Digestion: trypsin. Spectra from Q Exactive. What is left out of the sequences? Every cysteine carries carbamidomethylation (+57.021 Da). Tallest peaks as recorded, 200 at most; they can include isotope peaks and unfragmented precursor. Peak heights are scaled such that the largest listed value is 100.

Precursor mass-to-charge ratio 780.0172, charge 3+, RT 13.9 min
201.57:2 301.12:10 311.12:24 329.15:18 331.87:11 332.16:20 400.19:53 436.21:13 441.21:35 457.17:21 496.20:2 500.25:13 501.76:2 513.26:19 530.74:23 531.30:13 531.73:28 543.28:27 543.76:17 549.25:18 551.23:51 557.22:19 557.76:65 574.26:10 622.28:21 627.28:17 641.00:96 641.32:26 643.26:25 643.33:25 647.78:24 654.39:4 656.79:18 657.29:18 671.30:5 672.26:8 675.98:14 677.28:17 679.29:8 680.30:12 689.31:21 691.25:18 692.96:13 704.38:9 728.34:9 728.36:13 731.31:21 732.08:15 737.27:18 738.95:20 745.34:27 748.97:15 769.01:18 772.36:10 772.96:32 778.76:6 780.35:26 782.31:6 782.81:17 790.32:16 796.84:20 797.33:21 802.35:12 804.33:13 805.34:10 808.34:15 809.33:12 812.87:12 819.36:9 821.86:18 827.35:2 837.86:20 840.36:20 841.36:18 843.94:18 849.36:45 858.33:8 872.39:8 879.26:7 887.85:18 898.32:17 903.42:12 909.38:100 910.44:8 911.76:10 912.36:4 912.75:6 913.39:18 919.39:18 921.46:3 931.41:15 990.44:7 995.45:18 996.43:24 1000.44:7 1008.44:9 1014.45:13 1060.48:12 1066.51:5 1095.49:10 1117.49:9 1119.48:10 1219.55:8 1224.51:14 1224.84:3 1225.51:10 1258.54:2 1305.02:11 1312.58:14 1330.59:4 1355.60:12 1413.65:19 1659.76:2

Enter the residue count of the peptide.
The peptide has 22 residues.

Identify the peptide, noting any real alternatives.
VDNALQSGNSQESVTEQDSKDS, very high

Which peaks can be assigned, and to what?
b3 at 329.15, b4 at 400.19, y4 at 436.21, b5 at 513.26, y5 at 551.23, b6 at 641.32, y6 at 679.29, b7 at 728.36, y7-H2O at 790.32, y15-H2O 2+ at 796.84, y15-NH3 2+ at 797.33, y7 at 808.34, y16-H2O 2+ at 840.36, y16 2+ at 849.36, y8 at 909.38, y17 2+ at 913.39, y9-H2O at 990.44, y19-H2O 2+ at 996.43, y9 at 1008.44, y10 at 1095.49, y11 at 1224.51, y11 13C at 1225.51, b13-H2O at 1312.58, b13 at 1330.59, b16 at 1659.76

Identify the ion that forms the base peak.
The peak at m/z 909.38 comes from y8, that is, the last 8 residues (TEQDSKDS), charge 1+.

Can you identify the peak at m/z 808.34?
It is y7 at m/z 808.34: the last 7 residues (EQDSKDS), charge 1+.

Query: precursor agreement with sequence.
theoretical_mz=780.0141; error=+4.0 ppm.

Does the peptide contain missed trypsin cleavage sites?
Cleavage did not occur after K20; the total is 1.